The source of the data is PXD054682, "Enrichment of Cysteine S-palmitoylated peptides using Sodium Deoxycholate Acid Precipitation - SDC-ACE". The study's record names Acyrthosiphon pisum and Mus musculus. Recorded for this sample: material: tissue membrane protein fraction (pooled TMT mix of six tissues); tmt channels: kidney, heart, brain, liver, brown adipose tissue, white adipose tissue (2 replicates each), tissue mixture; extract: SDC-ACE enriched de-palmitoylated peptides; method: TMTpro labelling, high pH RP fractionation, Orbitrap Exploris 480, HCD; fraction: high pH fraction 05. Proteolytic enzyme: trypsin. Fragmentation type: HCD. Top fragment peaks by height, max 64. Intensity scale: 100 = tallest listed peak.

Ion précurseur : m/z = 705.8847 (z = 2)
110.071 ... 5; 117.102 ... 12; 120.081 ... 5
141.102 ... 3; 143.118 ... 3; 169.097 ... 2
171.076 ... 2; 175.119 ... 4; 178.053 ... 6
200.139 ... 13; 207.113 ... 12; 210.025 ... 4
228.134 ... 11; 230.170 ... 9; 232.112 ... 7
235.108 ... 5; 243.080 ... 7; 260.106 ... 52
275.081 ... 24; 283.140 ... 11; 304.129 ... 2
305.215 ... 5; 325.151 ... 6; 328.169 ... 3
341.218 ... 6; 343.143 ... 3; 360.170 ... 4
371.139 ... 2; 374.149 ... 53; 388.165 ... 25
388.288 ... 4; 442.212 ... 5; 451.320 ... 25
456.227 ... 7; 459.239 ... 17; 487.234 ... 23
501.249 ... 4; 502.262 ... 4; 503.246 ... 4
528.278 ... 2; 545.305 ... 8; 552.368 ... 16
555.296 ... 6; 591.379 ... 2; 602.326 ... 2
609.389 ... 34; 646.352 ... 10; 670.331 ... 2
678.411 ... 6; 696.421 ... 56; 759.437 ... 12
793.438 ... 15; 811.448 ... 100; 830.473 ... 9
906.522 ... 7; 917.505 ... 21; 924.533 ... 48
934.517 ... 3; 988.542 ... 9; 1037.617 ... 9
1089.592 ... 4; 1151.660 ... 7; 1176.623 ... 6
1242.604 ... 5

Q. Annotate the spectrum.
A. 451.320 y1, 552.368 y2, 609.389 y3, 696.421 y4, 811.448 y5, 924.533 y6, 1037.617 y7, 1151.660 y8, 260.106 b2, 374.149 b3, 487.234 b4, 591.379 y3-H2O, 678.411 y4-H2O, 793.438 y5-H2O, 906.522 y6-H2O, 232.112 a2, 459.239 a4, 200.139 internal NL-CO, 228.134 internal NL, 275.081 internal C[Carbamidomethyl]N, 341.218 internal NLI, 388.165 internal C[Carbamidomethyl]NL, 501.249 internal C[Carbamidomethyl]NLI, 305.215 tag ion

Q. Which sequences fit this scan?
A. VC[Carbamidomethyl]NLIDSGTK[TMTpro] 99%

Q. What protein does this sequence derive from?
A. Methylmalonate-semialdehyde/malonate-semialdehyde dehydrogenase [acylating], mitochondrial (Aldh6a1, Q9EQ20, Mus musculus), residues 367 to 376.

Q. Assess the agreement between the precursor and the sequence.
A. Calculation gives m/z 705.8827, hence an error of +2.8 ppm.

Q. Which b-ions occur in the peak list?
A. b2, b3 and b4.